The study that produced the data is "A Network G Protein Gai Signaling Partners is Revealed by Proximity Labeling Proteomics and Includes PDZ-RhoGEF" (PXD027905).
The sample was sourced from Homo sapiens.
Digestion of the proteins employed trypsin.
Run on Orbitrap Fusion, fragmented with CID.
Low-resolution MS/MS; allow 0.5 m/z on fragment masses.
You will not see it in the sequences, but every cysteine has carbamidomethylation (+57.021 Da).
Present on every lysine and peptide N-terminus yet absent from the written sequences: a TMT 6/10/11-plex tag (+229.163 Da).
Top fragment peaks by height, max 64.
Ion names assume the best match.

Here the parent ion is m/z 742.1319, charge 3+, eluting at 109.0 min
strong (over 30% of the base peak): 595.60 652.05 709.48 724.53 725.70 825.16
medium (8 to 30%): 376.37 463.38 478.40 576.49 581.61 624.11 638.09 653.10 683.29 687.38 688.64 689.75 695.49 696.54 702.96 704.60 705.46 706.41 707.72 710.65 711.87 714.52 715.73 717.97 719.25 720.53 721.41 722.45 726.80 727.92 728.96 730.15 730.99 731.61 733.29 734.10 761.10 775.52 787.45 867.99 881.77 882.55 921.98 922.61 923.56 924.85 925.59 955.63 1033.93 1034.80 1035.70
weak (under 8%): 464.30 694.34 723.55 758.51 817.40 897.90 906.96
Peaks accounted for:
y1: 376.37
y2: 463.38
y3: 576.49
y4: 704.60
y5: 775.52
y6: 922.61
b5: 955.63
b7 2+: 595.60
b8 2+: 652.05
b10 2+: 761.10
b11 2+: 825.16
b12 2+: 881.77
y5-NH3: 758.51
y2 iso1: 464.30
y4 iso1: 705.46
y6 iso1: 923.56
Best candidate: SLKPAPHLFAQLSK, confident
Modifications: only the fixed ones
Formula: C96[13C]12H177N22[15N]3O24
Calculated mass: 2223.3712 Da
Error: +1.2 ppm
Matched intensity: 32%
Protein: CCR4-NOT transcription complex subunit 1 (CNOT1, A5YKK6)
Position in protein: 104-117